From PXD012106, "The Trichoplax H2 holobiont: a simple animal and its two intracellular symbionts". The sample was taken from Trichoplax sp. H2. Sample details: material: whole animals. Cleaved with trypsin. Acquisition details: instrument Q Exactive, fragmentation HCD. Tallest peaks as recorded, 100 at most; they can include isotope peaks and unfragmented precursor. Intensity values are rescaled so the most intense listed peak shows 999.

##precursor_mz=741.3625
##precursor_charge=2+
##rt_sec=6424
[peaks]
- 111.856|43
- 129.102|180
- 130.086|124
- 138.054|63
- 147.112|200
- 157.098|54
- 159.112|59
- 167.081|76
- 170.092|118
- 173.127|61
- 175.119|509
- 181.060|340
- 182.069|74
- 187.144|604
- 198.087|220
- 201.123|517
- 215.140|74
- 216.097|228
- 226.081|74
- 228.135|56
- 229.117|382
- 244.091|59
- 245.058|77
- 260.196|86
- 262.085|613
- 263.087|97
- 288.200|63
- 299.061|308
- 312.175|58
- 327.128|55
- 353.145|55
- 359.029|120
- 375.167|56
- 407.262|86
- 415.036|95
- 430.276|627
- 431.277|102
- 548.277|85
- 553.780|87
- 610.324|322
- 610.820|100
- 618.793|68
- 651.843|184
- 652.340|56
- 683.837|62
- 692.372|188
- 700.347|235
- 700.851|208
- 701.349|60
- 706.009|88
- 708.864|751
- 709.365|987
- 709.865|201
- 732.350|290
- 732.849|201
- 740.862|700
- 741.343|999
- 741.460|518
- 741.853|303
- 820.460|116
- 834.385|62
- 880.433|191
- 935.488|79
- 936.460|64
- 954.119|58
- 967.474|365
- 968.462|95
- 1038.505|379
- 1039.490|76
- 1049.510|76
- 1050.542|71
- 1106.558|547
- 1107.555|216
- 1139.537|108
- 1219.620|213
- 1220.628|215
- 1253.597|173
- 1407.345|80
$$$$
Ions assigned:
| m/z | ion |
|---|---|
| 129.102 | y1-18 |
| 130.086 | y1-17 |
| 147.112 | y1 |
| 201.123 | a2 |
| 229.117 | b2 |
| 260.196 | y2 |
| 407.262 | y3 |
| 618.793 | y11-17^2 |
| 732.350 | precursor-18^2 |
| 732.849 | precursor-18^2 13C |
| 880.433 | y7 |
| 967.474 | y8 |
| 1038.505 | y9 |
| 1253.597 | y11 |
Potential peptides: {"VENTASSQEEFLK": "near certain, 98%"}
Calculated mass: 1480.7046 Da
Precursor mass error: +4.0 ppm
Share of listed intensity explained: 20%
Backbone bonds with an ion: 7 of 12
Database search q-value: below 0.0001